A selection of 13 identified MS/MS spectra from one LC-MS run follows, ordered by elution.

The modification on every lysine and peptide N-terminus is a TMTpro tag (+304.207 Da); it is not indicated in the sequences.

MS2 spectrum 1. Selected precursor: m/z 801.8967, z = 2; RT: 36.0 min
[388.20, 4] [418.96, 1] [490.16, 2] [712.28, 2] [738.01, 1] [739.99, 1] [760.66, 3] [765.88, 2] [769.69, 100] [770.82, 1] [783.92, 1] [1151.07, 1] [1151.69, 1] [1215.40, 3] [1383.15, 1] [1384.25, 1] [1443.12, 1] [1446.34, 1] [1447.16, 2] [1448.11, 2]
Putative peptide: NASYGM(+15.99)VGDVNR
Chance of being right: 90%
Other contenders: none in contention
Explained peaks:
ion	m/z
y3	388.20
b2	490.16
b9	1215.40

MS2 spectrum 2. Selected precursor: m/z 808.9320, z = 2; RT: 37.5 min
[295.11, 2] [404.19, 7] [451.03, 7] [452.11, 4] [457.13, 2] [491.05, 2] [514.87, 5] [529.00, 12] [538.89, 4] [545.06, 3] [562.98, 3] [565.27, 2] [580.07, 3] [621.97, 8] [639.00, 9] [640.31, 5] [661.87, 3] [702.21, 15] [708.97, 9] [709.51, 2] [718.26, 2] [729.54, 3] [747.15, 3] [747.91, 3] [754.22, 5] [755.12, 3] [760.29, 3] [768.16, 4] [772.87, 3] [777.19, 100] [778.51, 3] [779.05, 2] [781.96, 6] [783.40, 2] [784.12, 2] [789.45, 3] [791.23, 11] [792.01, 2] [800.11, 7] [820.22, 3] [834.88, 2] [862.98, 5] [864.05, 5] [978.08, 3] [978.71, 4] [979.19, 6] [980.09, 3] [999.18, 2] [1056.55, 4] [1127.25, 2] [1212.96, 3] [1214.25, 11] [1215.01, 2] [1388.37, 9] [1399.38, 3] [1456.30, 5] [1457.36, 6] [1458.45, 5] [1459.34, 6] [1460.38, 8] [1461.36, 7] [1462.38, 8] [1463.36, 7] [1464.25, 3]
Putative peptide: VSAGEDDTSK
Chance of being right: 90%
Other contenders: none in contention
Explained peaks:
ion	m/z
y1	451.03
y3	639.00
y4	754.22
b1	404.19
b2	491.05
b7	978.08
y4 M+1	755.12

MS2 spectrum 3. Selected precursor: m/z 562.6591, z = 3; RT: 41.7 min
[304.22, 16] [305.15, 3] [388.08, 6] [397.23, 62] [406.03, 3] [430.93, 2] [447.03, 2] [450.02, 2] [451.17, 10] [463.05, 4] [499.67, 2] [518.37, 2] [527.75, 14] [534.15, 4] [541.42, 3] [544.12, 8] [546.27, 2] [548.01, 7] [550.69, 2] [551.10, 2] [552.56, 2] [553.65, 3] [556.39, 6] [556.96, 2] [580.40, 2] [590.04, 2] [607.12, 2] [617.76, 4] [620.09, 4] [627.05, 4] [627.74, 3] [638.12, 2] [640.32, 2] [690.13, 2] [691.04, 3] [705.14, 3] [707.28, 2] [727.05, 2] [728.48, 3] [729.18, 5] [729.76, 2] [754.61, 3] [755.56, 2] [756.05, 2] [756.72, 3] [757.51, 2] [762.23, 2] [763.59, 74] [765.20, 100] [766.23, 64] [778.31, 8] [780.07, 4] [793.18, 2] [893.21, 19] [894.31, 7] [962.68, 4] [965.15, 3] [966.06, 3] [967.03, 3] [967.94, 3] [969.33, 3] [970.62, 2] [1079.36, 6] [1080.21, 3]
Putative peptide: TTLSADADRK
Chance of being right: 99%
Other contenders: none in contention
Explained peaks:
ion	m/z
y1	451.17
y2^2	304.22
y4^2	397.23
b1	406.03
b4	707.28
b5	778.31
b6	893.21
b8	1079.36
b6 M+1	894.31
b8 M+1	1080.21

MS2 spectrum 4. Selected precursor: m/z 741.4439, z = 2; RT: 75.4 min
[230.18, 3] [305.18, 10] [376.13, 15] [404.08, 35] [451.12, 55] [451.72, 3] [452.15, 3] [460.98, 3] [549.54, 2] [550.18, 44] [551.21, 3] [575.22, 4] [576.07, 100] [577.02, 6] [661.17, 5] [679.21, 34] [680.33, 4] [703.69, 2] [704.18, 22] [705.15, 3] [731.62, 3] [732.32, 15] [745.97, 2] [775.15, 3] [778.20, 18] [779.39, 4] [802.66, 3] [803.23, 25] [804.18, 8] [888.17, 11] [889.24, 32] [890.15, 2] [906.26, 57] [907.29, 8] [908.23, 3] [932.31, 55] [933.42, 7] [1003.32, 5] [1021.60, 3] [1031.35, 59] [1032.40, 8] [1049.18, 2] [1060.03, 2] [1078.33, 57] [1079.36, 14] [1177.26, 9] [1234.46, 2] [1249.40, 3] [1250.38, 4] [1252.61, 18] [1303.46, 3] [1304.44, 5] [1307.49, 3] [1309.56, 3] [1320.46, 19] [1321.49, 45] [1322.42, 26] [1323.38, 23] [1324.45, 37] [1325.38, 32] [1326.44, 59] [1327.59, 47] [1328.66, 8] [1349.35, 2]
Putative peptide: VGDQVEVK
Chance of being right: 99%
Other contenders: none in contention
Explained peaks:
ion	m/z
y1	451.12
y2	550.18
y3	679.21
y4	778.20
y5	906.26
y7	1078.33
b1	404.08
b2	460.98
b3	576.07
b4	704.18
b5	803.23
b6	932.31
b7	1031.35
y3-18	661.17
a1	376.13
precursor-18^2	732.32
y2 M+1	551.21
b3 M+1	577.02
y3 M+1	680.33
b4 M+1	705.15
y4 M+1	779.39
b5 M+1	804.18
y5 M+1	907.29
b6 M+1	933.42
b7 M+1	1032.40
y7 M+1	1079.36

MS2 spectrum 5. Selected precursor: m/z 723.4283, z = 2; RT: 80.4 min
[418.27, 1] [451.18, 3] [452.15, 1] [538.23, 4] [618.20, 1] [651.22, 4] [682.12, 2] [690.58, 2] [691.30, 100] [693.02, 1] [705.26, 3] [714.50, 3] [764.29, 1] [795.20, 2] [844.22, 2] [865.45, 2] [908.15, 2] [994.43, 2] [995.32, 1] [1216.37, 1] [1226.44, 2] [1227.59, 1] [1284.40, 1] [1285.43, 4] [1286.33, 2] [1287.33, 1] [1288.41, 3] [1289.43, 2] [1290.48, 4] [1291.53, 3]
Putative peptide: M(+15.99)ETIISK
Chance of being right: 90%
Other contenders: none in contention
Explained peaks:
ion	m/z
y1	451.18
y2	538.23
y3	651.22
b3	682.12
b4	795.20

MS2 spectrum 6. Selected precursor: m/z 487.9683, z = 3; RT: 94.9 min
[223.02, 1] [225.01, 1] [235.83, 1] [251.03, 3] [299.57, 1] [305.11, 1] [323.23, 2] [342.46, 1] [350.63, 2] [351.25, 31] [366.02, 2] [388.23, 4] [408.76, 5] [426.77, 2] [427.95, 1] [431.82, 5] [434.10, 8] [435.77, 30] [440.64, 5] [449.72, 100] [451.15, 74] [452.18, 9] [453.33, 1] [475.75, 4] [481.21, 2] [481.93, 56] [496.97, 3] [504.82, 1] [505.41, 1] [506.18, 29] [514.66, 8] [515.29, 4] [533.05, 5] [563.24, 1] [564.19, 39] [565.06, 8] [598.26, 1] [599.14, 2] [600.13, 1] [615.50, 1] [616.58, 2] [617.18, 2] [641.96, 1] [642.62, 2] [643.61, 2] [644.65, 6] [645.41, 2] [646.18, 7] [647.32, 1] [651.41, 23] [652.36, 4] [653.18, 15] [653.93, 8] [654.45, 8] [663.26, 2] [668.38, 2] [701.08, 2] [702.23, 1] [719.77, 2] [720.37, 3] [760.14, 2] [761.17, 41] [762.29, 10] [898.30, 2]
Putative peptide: EVLDHLK
Chance of being right: 99%
Other contenders: none in contention
Explained peaks:
ion	m/z
y1	451.15
y2	564.19
y3^2	351.25
y4^2	408.76
y6^2	514.66
b1	434.10
b2	533.05
b3	646.18
b4	761.17
b5^2	449.72
b5-18^2	440.64
precursor-18^3	481.93
y1 M+1	452.18
y2 M+1	565.06
b3 M+1	647.32
b4 M+1	762.29

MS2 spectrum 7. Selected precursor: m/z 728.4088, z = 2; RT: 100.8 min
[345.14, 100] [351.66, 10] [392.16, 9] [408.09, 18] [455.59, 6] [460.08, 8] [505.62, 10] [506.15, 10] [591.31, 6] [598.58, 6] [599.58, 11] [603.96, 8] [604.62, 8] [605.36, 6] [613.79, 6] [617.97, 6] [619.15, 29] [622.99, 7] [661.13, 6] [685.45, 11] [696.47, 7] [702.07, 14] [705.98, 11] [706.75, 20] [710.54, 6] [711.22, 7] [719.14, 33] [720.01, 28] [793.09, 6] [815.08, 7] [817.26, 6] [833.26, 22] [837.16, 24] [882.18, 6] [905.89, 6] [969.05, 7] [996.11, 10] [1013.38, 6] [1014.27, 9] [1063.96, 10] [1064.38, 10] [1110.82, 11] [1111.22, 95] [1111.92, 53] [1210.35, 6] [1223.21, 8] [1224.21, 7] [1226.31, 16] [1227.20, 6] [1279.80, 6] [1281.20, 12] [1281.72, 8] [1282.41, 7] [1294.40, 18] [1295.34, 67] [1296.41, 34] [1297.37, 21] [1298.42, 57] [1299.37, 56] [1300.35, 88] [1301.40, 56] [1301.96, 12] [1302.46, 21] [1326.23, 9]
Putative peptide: SNITIYDVAR
Chance of being right: 99%
Other contenders: none in contention
Explained peaks:
ion	m/z
y3	345.14
y4	460.08
y5	622.99
y7	837.16
y9	1064.38
b1	392.16
b2	506.15
b3	619.15
b5	833.26
b6	996.11
b7	1111.22
b8	1210.35
b9	1281.72
b4-18	702.07
a3	591.31
precursor-18^2	719.14

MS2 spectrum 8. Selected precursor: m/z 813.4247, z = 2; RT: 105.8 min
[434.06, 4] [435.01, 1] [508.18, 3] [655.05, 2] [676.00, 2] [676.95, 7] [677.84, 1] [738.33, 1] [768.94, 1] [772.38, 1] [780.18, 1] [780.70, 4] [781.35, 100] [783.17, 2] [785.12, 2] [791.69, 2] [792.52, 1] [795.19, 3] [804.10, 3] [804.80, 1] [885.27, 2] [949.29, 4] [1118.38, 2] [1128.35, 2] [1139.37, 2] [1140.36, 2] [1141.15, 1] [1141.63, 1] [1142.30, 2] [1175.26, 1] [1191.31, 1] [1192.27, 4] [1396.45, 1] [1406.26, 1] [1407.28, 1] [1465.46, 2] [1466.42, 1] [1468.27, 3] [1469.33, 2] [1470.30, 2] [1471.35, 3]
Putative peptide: EAGDM(+15.99)FFGK
Chance of being right: 90%
Other contenders: none in contention
Explained peaks:
ion	m/z
y2	508.18
y3	655.05
y5	949.29
y8	1192.27
b4	676.95
precursor-18^2	804.10
b4 M+1	677.84

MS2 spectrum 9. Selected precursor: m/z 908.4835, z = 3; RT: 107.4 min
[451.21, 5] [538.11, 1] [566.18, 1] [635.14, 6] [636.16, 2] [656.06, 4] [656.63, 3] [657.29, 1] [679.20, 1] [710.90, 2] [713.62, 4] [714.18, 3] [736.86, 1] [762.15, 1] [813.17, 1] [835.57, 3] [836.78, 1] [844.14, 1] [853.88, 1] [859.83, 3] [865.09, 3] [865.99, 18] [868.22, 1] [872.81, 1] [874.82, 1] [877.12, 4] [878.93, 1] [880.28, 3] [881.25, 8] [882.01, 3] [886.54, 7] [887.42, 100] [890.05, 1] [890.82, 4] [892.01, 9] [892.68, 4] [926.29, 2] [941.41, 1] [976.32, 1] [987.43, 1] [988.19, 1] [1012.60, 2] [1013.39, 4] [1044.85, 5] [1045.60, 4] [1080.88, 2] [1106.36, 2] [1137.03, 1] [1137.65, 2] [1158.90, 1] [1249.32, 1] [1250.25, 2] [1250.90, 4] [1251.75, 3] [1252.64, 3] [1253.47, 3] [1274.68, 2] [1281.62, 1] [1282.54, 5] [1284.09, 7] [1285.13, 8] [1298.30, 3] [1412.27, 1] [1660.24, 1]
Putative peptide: NM(+15.99)M(+15.99)IDIGADDKEDAIK
Chance of being right: 90%
Other contenders: none in contention
Explained peaks:
ion	m/z
y1	451.21
y10^2	835.57
y11^2	892.01
b13^2	1044.85

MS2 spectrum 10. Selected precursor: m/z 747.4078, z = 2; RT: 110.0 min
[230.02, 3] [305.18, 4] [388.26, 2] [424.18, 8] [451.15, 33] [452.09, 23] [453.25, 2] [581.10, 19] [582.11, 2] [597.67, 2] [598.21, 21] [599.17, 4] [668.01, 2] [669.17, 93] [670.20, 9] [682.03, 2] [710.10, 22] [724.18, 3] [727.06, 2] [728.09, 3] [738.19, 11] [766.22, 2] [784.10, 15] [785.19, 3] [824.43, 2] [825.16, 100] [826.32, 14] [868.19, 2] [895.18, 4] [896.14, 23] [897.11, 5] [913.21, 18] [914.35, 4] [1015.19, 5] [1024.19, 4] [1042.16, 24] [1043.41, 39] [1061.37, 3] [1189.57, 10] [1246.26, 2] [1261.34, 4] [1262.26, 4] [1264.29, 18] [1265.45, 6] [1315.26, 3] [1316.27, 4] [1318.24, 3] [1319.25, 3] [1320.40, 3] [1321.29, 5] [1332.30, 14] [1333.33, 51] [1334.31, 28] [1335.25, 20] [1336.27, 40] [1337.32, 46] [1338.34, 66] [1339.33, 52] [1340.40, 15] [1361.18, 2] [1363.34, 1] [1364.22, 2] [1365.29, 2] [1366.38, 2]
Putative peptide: FEEDAFK
Chance of being right: 99%
Other contenders: none in contention
Explained peaks:
ion	m/z
y1	451.15
y2	598.21
y3	669.17
y4	784.10
y5	913.21
y6	1042.16
b2	581.10
b3	710.10
b4	825.16
b5	896.14
b6	1043.41
y4-18	766.22
y5-18	895.18
y6-18	1024.19
a1	424.18
a3	682.03
a6	1015.19
precursor-18^2	738.19
b2 M+1	582.11
y2 M+1	599.17
y3 M+1	670.20
y4 M+1	785.19
b4 M+1	826.32
b5 M+1	897.11
y5 M+1	914.35

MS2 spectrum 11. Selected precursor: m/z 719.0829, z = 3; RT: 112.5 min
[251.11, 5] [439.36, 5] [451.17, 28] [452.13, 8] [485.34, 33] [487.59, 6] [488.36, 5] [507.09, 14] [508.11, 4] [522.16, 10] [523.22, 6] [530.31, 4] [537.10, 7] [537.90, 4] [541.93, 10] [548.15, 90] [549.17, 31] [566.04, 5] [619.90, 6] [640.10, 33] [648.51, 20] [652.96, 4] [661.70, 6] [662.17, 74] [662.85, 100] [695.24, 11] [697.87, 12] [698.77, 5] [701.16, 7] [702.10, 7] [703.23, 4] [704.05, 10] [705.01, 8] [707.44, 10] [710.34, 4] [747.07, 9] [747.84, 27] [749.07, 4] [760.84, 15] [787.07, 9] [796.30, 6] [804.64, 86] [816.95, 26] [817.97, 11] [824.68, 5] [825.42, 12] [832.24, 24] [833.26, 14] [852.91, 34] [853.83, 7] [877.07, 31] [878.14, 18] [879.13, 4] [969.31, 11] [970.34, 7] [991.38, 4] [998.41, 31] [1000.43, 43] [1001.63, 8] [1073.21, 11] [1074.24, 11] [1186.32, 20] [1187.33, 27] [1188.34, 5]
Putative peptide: SDIQEPVIHIGNPK
Chance of being right: 99%
Other contenders: none in contention
Explained peaks:
ion	m/z
y1	451.17
y2	548.15
y3	662.17
y5	832.24
y6	969.31
y6^2	485.34
y7^2	541.93
y9^2	640.10
y10^2	704.05
y12^2	825.42
b2	507.09
b5	877.07
b7	1073.21
b7^2	537.10
b8	1186.32
b9^2	662.85
b11^2	747.84
b12^2	804.64
b13^2	852.91
y4-18	701.16
y10-18^2	695.24
y1 M+1	452.13
b2 M+1	508.11
y2 M+1	549.17
y5 M+1	833.26
b5 M+1	878.14
y6 M+1	970.34

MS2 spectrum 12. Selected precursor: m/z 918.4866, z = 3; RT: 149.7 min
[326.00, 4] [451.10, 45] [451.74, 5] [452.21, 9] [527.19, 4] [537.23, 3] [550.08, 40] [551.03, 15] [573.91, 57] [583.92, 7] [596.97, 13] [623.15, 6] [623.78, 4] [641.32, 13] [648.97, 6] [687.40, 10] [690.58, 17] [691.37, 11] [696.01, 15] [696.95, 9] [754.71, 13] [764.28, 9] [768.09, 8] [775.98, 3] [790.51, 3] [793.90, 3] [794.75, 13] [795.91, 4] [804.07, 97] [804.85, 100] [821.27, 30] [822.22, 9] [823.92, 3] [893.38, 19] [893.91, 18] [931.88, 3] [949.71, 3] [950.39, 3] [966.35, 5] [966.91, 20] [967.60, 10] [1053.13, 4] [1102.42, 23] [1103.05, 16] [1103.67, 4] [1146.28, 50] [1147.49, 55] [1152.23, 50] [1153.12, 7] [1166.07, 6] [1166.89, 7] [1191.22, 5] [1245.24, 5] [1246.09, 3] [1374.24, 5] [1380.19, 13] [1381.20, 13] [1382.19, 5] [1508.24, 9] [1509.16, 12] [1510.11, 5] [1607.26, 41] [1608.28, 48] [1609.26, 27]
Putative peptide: TEEM(+15.99)NQIDVQVPEVGDVVK
Chance of being right: 99%
Other contenders: none in contention
Explained peaks:
ion	m/z
y1	451.10
y2	550.08
y4	764.28
y5	821.27
y8	1146.28
y8^2	573.91
y9^2	623.15
y10^2	687.40
y12^2	794.75
b8^2	641.32
b9	1380.19
b9^2	690.58
b10^2	754.71
b11^2	804.85
b14^2	966.91
b17^2	1102.42
b18^2	1152.23
y2 M+1	551.03
y5 M+1	822.22
b9 M+1	1381.20

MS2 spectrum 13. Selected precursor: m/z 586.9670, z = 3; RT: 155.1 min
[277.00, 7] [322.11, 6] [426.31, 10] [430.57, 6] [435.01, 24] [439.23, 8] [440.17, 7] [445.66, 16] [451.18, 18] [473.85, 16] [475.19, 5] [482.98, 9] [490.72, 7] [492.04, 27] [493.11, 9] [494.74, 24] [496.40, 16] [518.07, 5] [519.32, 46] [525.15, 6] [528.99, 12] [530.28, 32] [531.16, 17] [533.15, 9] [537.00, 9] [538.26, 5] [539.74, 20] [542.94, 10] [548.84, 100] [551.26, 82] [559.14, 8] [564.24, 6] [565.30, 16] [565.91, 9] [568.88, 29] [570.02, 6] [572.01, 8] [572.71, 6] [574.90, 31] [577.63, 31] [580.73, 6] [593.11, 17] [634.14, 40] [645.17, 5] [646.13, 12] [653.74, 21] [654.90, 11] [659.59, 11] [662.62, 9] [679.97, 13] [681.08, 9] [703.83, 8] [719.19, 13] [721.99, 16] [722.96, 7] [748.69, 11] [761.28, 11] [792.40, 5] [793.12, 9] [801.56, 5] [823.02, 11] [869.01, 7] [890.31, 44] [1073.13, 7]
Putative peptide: LDIDEFETGLM(+15.99)R
Chance of being right: 99%
Other contenders: none in contention
Explained peaks:
ion	m/z
y2	322.11
y3	435.01
y4	492.04
y5	593.11
b2	533.15
b3	646.13
b4	761.28
b5	890.31
b6^2	519.32
b8^2	634.14
b10^2	719.19
y8-18^2	490.72
b7-18^2	574.90
b9-18^2	653.74
precursor-18^3	580.73
y4 M+1	493.11

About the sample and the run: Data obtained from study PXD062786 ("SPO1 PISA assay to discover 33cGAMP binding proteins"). Material from Bacillus phage SPO1 was analysed. The sample: material: phage-infected cell lysate; extract: soluble protein after heat treatment (PISA); multiplexed conditions: buffer control, 3′3′-cGAMP 200 µM, 3′3′-cGG 200 µM; heat gradient 48–58 °C. Enzymatic digestion was performed using trypsin. Spectra were acquired by CID fragmentation; the instrument was Orbitrap Eclipse. The fragment scans are low resolution (about ±0.5 m/z).